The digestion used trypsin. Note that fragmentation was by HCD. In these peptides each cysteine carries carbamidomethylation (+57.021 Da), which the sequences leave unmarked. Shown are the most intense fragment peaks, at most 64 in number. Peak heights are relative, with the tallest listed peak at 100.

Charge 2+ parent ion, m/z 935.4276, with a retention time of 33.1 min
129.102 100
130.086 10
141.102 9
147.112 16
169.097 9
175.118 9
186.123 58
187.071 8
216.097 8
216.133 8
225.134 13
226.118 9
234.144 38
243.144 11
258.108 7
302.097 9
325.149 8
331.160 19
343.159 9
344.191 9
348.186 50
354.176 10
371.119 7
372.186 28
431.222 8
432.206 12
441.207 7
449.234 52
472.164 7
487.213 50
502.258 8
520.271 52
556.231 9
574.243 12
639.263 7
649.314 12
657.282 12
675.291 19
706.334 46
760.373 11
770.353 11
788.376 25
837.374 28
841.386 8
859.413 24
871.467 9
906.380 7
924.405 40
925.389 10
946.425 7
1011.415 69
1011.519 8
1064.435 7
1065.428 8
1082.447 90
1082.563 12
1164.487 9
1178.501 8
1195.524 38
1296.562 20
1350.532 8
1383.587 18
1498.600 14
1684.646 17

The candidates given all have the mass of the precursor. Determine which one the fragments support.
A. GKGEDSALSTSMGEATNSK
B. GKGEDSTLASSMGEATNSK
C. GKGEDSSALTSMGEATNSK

Which one? B, GKGEDSTLASSMGEATNSK.

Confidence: 99%
Fragment ions: y1 (147.112) | y2 (234.144) | y3 (348.186) | y4 (449.234) | y5 (520.271) | y6 (649.314) | y7 (706.334) | y8 (837.374) | y9 (924.405) | b2 (186.123) | b3 (243.144) | b4 (372.186) | b5 (487.213) | b6 (574.243) | b7 (675.291) | b8 (788.376) | b9 (859.413) | y1-H2O (129.102) | y1-NH3 (130.086) | y2-H2O (216.133) | y3-NH3 (331.160) | y4-H2O (431.222) | y4-NH3 (432.206) | y5-H2O (502.258) | b2-NH3 (169.097) | b3-H2O (225.134) | b3-NH3 (226.118) | b4-H2O (354.176) | b6-H2O (556.231) | b7-H2O (657.282) | a4 (344.191) | int(GE) (187.071) | int(TN) (216.097) | int(GEA) (258.108) | int(GED) (302.097)